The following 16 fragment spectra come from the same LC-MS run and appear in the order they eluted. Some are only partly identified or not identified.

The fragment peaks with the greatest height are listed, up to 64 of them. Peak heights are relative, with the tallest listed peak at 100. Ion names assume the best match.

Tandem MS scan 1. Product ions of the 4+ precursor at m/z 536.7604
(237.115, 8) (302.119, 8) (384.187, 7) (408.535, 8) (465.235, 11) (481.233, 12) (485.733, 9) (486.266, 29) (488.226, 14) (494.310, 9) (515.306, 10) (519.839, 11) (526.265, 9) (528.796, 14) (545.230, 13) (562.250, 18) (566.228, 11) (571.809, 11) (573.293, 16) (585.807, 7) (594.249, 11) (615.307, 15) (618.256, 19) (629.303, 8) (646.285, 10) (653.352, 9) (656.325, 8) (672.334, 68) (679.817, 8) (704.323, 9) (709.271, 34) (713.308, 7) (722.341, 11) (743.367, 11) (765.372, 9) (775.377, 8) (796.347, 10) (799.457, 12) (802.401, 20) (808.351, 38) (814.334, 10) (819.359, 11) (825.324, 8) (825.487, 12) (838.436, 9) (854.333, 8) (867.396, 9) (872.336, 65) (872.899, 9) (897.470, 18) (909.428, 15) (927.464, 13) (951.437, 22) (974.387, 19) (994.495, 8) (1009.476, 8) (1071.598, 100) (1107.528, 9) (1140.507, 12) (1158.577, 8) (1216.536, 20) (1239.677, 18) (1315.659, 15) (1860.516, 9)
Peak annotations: 486.266 [y(5)]; 615.307 [y(6) +E]; 672.334 [y(7) +G]; 743.367 [y(8) +A]; 485.733 [b(10)++]; 629.303 [b(13)++ +LSS]; 765.372 [b(17)++]
Putative IDs: {"KDPSKN(deam)QGGGLSSSGAGEGQGPK": 0.65, "KDPSKNQ(deam)GGGLSSSGAGEGQGPK": 0.15, "another sequence or form": 0.20}
Neutral mass: 2143.012 Da

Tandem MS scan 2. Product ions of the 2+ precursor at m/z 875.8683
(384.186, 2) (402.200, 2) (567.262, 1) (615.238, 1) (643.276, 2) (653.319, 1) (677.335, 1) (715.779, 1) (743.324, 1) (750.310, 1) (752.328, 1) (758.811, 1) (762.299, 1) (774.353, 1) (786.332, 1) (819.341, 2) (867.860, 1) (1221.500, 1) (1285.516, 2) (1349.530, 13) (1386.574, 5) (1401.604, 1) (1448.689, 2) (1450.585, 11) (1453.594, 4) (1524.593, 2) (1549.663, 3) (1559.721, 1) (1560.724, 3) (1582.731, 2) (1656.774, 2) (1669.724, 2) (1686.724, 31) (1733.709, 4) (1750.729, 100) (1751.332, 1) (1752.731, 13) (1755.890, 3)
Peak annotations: 1349.530 [y(10)]; 1450.585 [y(11) +T]; 1549.663 [y(12) +V]; 402.200 [b(4)]; 384.186 [b(4)-H2O]; 1750.729 [precursor]
Putative IDs: {"NSVTPDM(ox)M(diox)EEMYKK": 0.15, "NSVTPDM(ox)MEEM(diox)YKK": 0.10, "NSVTPDMM(diox)EEM(ox)YKK": 0.10, "another sequence or form": 0.65}
Neutral mass: 1749.722 Da

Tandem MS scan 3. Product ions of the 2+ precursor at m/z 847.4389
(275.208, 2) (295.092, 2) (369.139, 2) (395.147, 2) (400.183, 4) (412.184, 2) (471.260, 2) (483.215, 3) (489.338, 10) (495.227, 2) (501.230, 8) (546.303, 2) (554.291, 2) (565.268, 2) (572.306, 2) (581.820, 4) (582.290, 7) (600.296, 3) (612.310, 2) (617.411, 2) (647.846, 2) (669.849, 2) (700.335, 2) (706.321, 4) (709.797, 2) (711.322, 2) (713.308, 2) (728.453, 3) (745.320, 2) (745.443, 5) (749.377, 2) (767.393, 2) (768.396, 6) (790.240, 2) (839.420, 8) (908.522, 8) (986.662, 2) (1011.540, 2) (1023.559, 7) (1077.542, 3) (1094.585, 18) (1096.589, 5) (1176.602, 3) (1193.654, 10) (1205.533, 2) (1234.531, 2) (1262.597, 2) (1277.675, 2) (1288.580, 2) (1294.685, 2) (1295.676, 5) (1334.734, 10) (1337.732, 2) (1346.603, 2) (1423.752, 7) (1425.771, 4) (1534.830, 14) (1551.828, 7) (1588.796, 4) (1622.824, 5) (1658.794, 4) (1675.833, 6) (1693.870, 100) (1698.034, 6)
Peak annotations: 275.208 [y(2) +KK]; 489.338 [y(4) +TI]; 745.443 [y(6) +QQ]; 908.522 [y(7) +Y]; 1023.559 [y(8) +D]; 1094.585 [y(9) +A]; 1193.654 [y(10) +V]; 1294.685 [y(11) +T]; 647.846 [y(11)++]; 1423.752 [y(12) +E]; 1551.828 [y(13) +Q]; 1622.824 [y(14) +A]; 400.183 [b(4)]; 501.230 [b(5) +T]; 600.296 [b(6) +V]; 1205.533 [b(11)]; 1077.542 [y(9)-NH3]; 1277.675 [y(11)-NH3]; 767.393 [y(13)-H2O++]; 483.215 [b(5)-H2O]; 582.290 [b(6)-H2O]; 1288.580 [b(12)-H2O]; 572.306 [a(6)]; 1693.870 [precursor]; 471.260 [internal-QQTI]
Putative IDs: {"AAQETVADYQQTIKK": 0.99}
Chemical formula: C73H120N20O26 | Theoretical neutral mass: 1692.8683 Da | Precursor mass error: -3.0 ppm | Neutral mass: 1692.863 Da | Residues whose order the peaks leave open: T12-I13

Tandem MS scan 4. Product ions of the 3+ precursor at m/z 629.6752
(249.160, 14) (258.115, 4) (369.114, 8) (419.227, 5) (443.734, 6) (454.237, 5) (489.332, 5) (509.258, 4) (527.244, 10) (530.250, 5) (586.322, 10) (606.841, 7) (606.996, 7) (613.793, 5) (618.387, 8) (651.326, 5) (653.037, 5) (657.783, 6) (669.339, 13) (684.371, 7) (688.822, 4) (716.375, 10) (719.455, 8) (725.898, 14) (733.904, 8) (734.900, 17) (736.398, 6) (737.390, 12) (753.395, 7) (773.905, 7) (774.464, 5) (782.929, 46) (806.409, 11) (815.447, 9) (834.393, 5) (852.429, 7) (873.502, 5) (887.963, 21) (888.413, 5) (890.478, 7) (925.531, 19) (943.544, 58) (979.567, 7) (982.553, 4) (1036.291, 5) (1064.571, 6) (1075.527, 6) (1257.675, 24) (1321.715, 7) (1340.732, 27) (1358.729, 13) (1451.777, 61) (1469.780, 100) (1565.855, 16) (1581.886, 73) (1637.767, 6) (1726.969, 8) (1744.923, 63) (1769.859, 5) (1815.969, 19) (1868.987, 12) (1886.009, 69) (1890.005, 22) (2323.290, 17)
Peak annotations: 489.332 [y(4)]; 618.387 [y(5) +E]; 943.544 [y(8) +PLD]; 1340.732 [y(12)]; 734.900 [y(13)++ +Q]; 1581.886 [y(14) +L]; 1744.923 [y(15) +Y]; 1815.969 [y(16) +A]; 419.227 [b(4)]; 716.375 [y(6)-NH3]; 925.531 [y(8)-H2O]; 1451.777 [y(13)-NH3]; 725.898 [y(13)-H2O++]; 782.929 [y(14)-NH3++]; 530.250 [b(5)-NH3]; 669.339 [internal-PLDETL]
Putative IDs: {"AAYLQET(-h2o)GKPLDETLKK": 0.45, "AAYLQE(-h2o)TGKPLDETLKK": 0.25, "AAYLQETGKPLD(-h2o)ETLKK": 0.05, "another sequence or form": 0.25}
Neutral mass: 1886.004 Da

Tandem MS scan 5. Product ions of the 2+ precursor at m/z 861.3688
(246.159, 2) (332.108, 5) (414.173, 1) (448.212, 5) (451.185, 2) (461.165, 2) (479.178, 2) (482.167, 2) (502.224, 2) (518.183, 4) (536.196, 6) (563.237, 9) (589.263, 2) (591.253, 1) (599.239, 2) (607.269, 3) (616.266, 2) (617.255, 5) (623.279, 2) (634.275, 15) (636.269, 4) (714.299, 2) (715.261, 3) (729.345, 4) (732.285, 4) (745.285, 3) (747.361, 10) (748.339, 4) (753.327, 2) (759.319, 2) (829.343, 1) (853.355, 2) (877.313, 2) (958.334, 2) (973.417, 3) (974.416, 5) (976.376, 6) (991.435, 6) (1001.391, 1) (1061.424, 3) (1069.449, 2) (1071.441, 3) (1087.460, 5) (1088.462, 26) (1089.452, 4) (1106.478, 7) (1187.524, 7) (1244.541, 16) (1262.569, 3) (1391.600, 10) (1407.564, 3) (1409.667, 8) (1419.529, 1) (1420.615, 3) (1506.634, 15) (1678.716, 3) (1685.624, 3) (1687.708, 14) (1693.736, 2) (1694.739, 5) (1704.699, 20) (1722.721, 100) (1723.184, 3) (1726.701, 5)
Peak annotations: 246.159 [y(2) +AR]; 448.212 [y(4) +SD]; 563.237 [y(5) +D]; 634.275 [y(6) +A]; 747.361 [y(7) +L]; 973.417 [y(9) +ED(-h2o)]; 1087.460 [y(10) +N]; 753.327 [y(14)++]; 332.108 [b(3) +SED]; 479.178 [b(4) +F]; 536.196 [b(5) +G]; 1088.462 [b(10)]; 616.266 [y(6)-H2O]; 729.345 [y(7)-H2O]; 414.173 [y(8)-NH3++]; 1069.449 [y(10)-H2O]; 461.165 [b(4)-H2O]; 518.183 [b(5)-H2O]; 617.255 [b(6)-H2O]; 732.285 [b(7)-NH3]; 958.334 [b(9)-NH3]
Putative IDs: {"SEDFGVNED(-h2o)LADSDAR": 0.55, "SEDFGVNE(-h2o)DLADSDAR": 0.30, "another sequence or form": 0.15}
Neutral mass: 1720.723 Da

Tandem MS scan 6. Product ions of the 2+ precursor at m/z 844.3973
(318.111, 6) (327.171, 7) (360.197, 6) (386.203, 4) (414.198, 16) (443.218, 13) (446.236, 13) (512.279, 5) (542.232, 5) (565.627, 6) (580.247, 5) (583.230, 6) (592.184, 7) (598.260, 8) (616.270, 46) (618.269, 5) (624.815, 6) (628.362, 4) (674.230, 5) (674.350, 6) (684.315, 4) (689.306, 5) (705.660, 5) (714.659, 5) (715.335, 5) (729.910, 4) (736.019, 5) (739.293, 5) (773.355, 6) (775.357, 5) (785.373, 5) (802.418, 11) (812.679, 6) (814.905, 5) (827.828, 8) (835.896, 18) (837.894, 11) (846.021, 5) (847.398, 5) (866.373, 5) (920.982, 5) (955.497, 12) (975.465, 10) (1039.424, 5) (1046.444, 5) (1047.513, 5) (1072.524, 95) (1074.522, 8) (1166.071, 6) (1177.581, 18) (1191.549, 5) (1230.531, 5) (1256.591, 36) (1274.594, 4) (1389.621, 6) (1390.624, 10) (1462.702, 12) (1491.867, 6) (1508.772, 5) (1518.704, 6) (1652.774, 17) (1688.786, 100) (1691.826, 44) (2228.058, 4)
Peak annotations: 446.236 [y(4)]; 674.350 [y(6) +EV]; 975.465 [y(9) +EAT]; 1072.524 [y(10) +P]; 1274.594 [y(11) +W(ox)]; 1389.621 [y(12) +D]; 414.198 [b(5)]; 616.270 [b(6) +W(ox)]; 1256.591 [y(11)-H2O]; 598.260 [b(6)-H2O]; 386.203 [a(5)]; 835.896 [precursor-NH3++]
Putative IDs: {"AGGLDW(ox)PEATEVSPSR": 0.40, "another sequence or form": 0.60}
Neutral mass: 1686.780 Da

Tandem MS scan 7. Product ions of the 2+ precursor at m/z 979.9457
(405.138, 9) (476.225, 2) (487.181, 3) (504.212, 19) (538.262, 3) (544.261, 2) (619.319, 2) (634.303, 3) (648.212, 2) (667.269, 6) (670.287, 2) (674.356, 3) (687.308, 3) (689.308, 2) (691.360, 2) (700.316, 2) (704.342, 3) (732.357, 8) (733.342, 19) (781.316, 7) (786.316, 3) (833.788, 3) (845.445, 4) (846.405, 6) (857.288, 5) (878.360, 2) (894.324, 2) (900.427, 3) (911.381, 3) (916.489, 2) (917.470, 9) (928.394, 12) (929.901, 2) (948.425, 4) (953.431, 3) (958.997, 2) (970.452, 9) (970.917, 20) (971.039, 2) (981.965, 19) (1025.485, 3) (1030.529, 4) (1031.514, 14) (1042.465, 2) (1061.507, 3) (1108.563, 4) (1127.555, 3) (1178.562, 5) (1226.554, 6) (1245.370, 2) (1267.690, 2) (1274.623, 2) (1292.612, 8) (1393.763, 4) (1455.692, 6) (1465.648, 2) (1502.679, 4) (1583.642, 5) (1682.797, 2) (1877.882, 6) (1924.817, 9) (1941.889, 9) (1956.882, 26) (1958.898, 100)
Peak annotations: 733.342 [y(6)]; 917.470 [y(8) +AI]; 1031.514 [y(9) +N]; 1178.562 [y(10) +F]; 1292.612 [y(11) +N]; 1455.692 [y(12) +Y]; 405.138 [b(3) +M(ox)QE]; 504.212 [b(4) +V]; 667.269 [b(5) +Y]; 781.316 [b(6) +N]; 928.394 [b(7) +F]; 1226.554 [b(10) +NAI]; 900.427 [y(8)-NH3]; 1274.623 [y(11)-H2O]; 487.181 [b(4)-NH3]; 1958.898 [precursor]
Putative IDs: {"M(ox)QEVYNFNAINN(deam)SEIR": 0.35, "M(ox)QEVYNFNAIN(deam)NSEIR": 0.30, "M(ox)QEVYNFN(deam)AINNSEIR": 0.20, "another sequence or form": 0.15}
Neutral mass: 1957.877 Da

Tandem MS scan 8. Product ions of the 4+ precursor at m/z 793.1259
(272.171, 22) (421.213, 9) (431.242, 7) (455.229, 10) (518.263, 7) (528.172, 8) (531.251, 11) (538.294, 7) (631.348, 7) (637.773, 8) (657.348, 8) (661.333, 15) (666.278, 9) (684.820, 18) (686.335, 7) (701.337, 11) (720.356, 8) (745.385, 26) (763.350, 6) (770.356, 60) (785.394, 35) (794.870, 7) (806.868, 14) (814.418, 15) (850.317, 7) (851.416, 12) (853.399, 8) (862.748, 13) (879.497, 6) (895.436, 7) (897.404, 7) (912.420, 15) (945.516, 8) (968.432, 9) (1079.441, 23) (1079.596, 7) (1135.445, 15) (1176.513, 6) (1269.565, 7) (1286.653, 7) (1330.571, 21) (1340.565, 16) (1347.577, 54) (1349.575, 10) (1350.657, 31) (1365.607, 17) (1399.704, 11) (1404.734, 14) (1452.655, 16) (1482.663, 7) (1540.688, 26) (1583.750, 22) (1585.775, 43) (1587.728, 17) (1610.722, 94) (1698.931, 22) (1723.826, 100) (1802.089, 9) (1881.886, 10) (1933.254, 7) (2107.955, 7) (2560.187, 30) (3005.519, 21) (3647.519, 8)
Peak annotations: 272.171 [y(2) +PR]; 657.348 [y(6)]; 684.820 [y(12)++]; 1482.663 [y(13) +N]; 770.356 [y(14)++ +G]; 1610.722 [y(15) +A]; 1723.826 [y(16) +L]; 518.263 [b(5)]; 631.348 [b(6) +I]; 745.385 [b(7) +N]; 1176.513 [b(11)]; 1347.577 [b(13) +NG]; 531.251 [y(10)-H2O++]; 853.399 [y(16)-H2O++]; 814.418 [b(8)-H2O]; 1330.571 [b(13)-NH3]
Putative IDs: {"VLSAM(ox)INSNDDNGVLAGNW(ox)SGTYTGGRDPR": 0.35, "another sequence or form": 0.65}
Neutral mass: 3168.474 Da

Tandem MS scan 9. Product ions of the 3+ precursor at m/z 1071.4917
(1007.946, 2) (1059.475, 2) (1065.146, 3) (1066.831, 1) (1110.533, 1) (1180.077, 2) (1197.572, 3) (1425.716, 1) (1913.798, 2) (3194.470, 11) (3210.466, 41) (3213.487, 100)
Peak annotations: 1110.533 [y(10)]; 1197.572 [y(11) +S]; 1425.716 [y(13) +EV]
Putative IDs: {"DAEEWFHTKSAELN(deam)KEVSTNTAM(ox)IQTSK": 0.30, "DAEEWFHTKSAELNKEVSTNTAM(ox)IQTSK selected as M+1": 0.20, "another sequence or form": 0.50}
Neutral mass: 3211.453 Da

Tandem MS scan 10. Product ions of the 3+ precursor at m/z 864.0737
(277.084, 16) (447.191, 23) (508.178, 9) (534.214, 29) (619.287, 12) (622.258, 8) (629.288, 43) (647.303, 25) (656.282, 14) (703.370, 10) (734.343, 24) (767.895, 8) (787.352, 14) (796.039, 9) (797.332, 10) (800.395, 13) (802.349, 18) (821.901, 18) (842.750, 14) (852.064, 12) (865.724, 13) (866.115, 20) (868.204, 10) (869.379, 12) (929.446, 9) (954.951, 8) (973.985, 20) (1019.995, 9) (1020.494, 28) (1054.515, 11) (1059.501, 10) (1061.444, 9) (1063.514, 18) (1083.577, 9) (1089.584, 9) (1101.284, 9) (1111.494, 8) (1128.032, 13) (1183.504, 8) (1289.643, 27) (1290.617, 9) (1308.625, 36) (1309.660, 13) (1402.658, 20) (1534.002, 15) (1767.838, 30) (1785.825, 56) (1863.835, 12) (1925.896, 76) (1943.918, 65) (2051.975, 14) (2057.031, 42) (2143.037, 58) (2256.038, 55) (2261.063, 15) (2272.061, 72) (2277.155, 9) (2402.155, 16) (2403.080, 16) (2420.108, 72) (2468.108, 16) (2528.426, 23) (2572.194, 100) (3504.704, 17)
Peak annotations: no ion series assigned
Putative IDs: no confident match
Neutral mass: 2589.199 Da

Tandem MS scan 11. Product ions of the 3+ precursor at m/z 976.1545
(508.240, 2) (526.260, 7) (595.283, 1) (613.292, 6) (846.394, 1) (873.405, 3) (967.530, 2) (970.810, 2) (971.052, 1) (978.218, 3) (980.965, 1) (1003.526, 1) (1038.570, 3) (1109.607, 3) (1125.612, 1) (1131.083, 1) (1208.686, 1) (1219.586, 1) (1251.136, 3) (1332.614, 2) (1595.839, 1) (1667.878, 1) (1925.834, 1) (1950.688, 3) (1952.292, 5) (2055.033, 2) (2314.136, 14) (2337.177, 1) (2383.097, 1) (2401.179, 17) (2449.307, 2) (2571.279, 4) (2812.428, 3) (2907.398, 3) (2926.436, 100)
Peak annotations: 2401.179 [y(22)]; 2571.279 [y(24) +AV]; 2812.428 [y(27) +PGS]; 526.260 [b(7)]; 613.292 [b(8) +S]; 873.405 [b(10) +PY]; 1332.614 [b(14)]; 508.240 [b(7)-H2O]; 595.283 [b(8)-H2O]
Putative IDs: {"GGPGSAVSPYPTFNPSSDVAALHK(fo)AIMVK": 0.25, "GGPGSAVSPYPTFNPSS(fo)DVAALHKAIMVK": 0.05, "GGPGSAVSPYPTFNPS(fo)SDVAALHKAIMVK": 0.05, "another sequence or form": 0.65}
Neutral mass: 2925.442 Da

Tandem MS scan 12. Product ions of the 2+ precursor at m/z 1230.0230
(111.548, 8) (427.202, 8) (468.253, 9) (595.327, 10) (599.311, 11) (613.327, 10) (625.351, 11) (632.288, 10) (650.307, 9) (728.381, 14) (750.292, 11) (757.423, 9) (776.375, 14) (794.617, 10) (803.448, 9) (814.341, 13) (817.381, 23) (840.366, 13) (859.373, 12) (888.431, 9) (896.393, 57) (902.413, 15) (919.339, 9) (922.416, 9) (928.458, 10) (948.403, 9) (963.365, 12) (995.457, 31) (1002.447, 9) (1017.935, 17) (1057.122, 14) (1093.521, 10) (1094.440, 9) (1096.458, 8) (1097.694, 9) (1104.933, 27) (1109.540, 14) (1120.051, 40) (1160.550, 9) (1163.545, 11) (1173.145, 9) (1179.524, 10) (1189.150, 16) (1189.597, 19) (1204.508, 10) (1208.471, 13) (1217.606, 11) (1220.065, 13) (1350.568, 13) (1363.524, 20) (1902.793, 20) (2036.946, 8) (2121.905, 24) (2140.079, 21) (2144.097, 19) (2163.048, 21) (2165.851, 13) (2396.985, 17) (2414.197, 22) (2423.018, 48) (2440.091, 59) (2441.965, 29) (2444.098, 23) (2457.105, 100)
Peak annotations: 896.393 [y(8)]; 995.457 [y(9) +V]; 1094.440 [b(8)]; 1208.471 [b(9) +N]; 1350.568 [b(11) +AA]; 2121.905 [b(18)]; 1902.793 [b(16)-H2O]
Putative IDs: {"VYINYYDM(diox)NAANVGWNNSTFA": 0.35, "another sequence or form": 0.65}
Neutral mass: 2458.031 Da

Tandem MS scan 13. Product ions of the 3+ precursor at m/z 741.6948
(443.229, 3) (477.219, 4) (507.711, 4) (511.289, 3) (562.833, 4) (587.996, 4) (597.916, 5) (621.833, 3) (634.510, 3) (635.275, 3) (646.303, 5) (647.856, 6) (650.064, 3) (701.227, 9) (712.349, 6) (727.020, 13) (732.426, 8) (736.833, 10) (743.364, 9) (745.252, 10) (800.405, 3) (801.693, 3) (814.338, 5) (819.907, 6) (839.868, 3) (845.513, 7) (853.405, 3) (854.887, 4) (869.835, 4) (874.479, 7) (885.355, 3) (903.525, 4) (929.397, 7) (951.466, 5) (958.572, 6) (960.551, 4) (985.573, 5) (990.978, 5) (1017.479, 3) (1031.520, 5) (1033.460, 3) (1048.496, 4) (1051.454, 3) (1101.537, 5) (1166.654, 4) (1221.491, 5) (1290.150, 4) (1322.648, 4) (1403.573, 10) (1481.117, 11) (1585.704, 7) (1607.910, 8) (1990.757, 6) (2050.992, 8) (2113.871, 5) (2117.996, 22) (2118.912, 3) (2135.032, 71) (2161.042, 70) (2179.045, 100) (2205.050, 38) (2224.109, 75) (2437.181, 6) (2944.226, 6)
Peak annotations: no ion series assigned
Putative IDs: no peptide assigned
Neutral mass: 2222.063 Da

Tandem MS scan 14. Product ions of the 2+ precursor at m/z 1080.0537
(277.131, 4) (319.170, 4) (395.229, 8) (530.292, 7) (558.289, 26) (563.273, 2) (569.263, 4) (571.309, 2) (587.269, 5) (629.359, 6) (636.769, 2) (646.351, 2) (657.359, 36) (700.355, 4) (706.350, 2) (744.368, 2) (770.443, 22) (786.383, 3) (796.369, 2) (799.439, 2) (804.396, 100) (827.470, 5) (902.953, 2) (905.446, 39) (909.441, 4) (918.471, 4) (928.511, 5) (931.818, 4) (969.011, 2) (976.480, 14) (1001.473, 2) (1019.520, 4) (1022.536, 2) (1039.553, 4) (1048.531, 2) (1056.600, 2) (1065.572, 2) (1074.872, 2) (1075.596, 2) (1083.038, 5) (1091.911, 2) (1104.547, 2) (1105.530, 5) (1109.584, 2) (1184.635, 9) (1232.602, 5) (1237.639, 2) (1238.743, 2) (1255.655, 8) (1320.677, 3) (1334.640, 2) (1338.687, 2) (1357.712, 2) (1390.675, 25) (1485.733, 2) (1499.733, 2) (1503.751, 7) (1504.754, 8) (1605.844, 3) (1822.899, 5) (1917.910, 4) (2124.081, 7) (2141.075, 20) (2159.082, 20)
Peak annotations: no ion series assigned
Putative IDs: no reliable match
Neutral mass: 2158.093 Da

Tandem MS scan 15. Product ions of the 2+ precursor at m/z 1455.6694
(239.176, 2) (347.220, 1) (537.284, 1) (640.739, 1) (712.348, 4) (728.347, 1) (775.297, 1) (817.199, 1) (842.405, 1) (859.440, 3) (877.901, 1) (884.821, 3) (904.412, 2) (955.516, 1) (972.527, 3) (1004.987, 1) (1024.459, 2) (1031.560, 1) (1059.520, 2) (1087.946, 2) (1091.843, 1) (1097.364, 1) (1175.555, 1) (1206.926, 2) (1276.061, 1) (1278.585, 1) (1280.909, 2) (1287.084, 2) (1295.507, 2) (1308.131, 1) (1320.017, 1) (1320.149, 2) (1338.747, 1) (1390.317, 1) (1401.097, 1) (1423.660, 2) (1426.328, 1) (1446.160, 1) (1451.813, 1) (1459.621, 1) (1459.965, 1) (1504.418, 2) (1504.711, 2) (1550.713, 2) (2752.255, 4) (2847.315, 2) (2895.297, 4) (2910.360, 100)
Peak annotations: 712.348 [y(6)]; 2752.255 [y(24)]; 859.440 [b(8)]; 972.527 [b(9) +L]; 842.405 [b(8)-NH3]; 2910.360 [precursor]
Putative IDs: {"ASPTQNLFLSPWSISSTM(ox)AM(diox)VYMGSR": 0.15, "ASPTQNLFLSPW(diox)SISSTM(ox)AMVYMGSR": 0.10, "ASPTQNLFLSPWSISSTMAM(diox)VYM(ox)GSR": 0.05, "ASPTQNLFLSPW(ox)SISSTMAM(diox)VYMGSR": 0.05, "another sequence or form": 0.65}
Neutral mass: 2909.324 Da

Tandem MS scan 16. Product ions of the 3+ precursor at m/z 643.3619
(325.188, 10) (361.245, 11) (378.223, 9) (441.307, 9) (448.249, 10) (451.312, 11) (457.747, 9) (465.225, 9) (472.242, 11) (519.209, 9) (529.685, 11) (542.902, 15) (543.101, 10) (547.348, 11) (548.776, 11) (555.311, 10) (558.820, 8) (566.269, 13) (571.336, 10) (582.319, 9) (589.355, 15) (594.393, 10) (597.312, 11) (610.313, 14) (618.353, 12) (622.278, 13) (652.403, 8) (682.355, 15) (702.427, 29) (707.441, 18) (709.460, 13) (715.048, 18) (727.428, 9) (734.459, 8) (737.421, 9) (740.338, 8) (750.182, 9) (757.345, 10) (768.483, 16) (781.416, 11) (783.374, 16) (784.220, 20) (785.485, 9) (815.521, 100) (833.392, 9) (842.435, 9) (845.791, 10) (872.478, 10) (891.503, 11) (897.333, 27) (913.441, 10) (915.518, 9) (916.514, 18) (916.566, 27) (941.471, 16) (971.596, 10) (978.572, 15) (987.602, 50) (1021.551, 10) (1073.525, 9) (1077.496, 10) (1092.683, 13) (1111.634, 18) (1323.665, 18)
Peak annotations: 361.245 [y(3) +LTK]; 589.355 [y(5) +DI]; 702.427 [y(6) +I]; 815.521 [y(7) +I]; 916.566 [y(8) +T]; 987.602 [y(9) +A]; 558.820 [y(10)++ +E]; 872.478 [y(16)++]; 941.471 [b(9)]; 571.336 [y(5)-H2O]; 548.776 [b(11)-NH3++]
Putative IDs: {"AIM(ox)VKGVD(-h2o)EATIIDILTK": 0.55, "AIM(ox)VKGVDE(-h2o)ATIIDILTK": 0.25, "another sequence or form": 0.20}
Neutral mass: 1927.064 Da

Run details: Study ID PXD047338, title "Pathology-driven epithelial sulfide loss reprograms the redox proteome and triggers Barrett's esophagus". Material from Homo sapiens was analysed. The sample: material: esophageal biopsy. Digested with trypsin. Tandem mass spectra were obtained on timsTOF Pro 2.